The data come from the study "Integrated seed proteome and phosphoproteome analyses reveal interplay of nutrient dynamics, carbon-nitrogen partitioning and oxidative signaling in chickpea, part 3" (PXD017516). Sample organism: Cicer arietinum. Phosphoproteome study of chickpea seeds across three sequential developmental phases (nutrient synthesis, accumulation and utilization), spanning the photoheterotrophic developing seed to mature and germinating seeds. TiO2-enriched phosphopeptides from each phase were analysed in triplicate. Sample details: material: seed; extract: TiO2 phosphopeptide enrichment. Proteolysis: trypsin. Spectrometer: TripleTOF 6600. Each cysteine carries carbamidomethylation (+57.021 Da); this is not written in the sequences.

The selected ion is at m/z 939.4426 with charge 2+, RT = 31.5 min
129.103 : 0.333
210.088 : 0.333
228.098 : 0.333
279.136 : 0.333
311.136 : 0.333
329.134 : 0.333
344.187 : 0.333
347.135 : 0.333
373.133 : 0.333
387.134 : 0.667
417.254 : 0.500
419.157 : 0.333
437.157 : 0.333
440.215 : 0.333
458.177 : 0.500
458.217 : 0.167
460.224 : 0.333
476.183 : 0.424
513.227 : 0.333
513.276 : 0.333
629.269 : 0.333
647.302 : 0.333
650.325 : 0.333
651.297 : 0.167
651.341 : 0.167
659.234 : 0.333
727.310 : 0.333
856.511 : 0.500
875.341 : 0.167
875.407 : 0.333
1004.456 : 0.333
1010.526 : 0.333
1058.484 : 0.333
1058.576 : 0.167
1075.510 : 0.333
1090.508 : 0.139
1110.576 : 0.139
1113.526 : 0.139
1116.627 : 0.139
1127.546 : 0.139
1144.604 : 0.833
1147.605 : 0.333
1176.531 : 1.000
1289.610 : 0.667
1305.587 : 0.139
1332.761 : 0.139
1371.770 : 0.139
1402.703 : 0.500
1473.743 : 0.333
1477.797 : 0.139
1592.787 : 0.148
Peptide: ESGMALITAEDLDDAAQK
Estimated confidence: 90%
Modified residues: none; Elemental formula: C77H128N20O32S; Theoretical neutral mass: 1876.8724 Da; Matched intensity: 40%; Bond coverage: 8 of 17; From protein: Succinate--CoA ligase [ADP-forming] subunit beta, mitochondrial (LOC101493504, A0A1S2XWL1); Observed mass: 1876.871 Da
Fragment assignments: 129.103 is y1-H2O, 347.135 is int. SGMA, 373.133 is int. DDAA, 387.134 is b4-H2O, 458.177 is b5-H2O, 476.183 is b5, 647.302 is y6, 875.407 is y8, 1004.456 is y9, 1058.484 is y10-NH3, 1075.510 is y10, 1176.531 is y11, 1289.610 is y12, 1402.703 is y13, 1473.743 is y14